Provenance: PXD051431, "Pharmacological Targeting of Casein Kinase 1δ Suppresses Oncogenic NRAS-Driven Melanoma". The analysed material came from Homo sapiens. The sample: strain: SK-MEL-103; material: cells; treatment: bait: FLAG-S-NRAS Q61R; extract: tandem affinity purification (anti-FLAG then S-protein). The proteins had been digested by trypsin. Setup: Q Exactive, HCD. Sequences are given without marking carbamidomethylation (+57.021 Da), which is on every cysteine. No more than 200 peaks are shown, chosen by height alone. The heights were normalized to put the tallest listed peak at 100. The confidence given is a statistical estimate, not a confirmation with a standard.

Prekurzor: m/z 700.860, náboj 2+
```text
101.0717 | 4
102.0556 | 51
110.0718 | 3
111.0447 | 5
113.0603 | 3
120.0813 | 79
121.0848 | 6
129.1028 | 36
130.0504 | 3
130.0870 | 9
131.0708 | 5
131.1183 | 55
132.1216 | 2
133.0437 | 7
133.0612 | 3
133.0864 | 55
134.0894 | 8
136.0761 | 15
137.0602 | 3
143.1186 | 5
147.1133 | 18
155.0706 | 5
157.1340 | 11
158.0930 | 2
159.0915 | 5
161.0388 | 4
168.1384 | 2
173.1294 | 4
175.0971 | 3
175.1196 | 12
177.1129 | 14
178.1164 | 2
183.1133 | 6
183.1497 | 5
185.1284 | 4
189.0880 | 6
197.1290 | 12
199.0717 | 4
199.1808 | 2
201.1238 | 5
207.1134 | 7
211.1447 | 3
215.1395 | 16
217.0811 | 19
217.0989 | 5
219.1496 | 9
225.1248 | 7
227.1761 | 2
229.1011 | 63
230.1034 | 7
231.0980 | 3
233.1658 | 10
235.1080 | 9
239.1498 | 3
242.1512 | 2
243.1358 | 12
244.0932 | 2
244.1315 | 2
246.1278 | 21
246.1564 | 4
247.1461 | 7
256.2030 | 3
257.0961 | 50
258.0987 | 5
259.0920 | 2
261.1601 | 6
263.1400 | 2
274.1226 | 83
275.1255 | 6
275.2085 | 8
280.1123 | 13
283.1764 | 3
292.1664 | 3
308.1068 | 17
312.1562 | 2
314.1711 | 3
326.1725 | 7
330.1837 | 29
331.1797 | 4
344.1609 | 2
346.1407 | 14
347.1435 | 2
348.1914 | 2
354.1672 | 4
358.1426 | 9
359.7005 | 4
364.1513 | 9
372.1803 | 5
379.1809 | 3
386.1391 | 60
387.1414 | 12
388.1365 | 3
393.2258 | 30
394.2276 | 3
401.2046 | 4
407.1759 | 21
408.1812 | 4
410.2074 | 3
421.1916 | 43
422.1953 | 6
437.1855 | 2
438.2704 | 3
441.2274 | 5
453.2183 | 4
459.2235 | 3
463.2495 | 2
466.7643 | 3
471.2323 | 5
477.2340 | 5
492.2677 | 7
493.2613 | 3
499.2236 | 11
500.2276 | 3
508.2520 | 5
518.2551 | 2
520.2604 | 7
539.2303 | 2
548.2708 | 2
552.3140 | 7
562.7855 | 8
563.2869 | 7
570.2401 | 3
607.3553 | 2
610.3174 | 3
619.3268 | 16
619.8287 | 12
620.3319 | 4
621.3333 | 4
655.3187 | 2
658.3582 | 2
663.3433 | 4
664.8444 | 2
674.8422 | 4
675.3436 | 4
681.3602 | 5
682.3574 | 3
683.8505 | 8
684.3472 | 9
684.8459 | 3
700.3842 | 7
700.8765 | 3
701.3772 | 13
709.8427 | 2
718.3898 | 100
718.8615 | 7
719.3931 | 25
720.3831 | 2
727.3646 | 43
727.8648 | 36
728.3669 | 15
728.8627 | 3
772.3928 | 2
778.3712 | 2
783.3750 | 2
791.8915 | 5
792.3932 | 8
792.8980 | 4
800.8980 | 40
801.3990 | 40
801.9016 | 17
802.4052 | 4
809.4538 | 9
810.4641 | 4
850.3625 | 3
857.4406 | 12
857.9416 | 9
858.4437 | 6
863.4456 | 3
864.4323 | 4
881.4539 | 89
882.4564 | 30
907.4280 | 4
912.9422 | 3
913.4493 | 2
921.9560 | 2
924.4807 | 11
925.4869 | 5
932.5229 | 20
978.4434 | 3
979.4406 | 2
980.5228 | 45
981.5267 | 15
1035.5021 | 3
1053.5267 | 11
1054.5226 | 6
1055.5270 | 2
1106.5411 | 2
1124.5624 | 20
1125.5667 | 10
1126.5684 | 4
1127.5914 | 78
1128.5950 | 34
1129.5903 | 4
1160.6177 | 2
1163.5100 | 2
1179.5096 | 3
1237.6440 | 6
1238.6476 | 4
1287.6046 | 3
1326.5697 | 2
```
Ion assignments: y6 = 718.39, y7 = 881.45, b2 = 274.12, imm(F) = 120.08, y9 = 1127.59, y8 = 980.52, b3 = 421.19, y9 13C = 1128.60, y3 = 393.23, y7 13C = 882.46, y6 13C = 719.39, internal-CFV = 407.18, a2 = 246.13, imm(Y) = 136.08, y8 13C = 981.53, y1 = 175.12, internal-PLD = 326.17, b4 = 520.26, a4 = 492.27, imm(C(cam)) = 133.04, b3 13C = 422.20, b2 13C = 275.13, imm(F) 13C = 121.08, y4 = 508.25, y7²⁺ = 441.23, y2 = 246.16, y5 = 621.33, y9 13C2 = 1129.59, y7-NH3 = 864.43, y6²⁺ = 359.70, internal-CFV 13C = 408.18, internal-CFVY = 570.24, y3 13C = 394.23, y7-H2O = 863.45, internal-FVY = 410.21, y1-NH3 = 158.09
ID: LCFVYPLDFAR, probability 99%
Elemental formula: C67H97N15O16S; Calculated mass: 1399.6958 Da; Explained intensity: 36%; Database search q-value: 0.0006; Cleavage: one end was not made by the enzyme; Order not fixed by the main ion series: L1-C2